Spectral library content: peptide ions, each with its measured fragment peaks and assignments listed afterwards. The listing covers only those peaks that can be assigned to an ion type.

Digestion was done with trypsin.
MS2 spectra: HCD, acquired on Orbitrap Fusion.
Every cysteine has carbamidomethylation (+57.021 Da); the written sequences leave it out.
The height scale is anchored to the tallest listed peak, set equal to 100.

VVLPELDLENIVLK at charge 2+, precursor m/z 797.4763
147.112 34 y1
171.149 69 a2
199.144 100 b2
260.196 25 y2
391.271 16 b4-H2O
409.280 20 b4
641.866 37 y11 2+
828.518 18 y7
943.541 17 y8
1056.630 27 y9
1282.724 40 y11
Est. probability: 0.99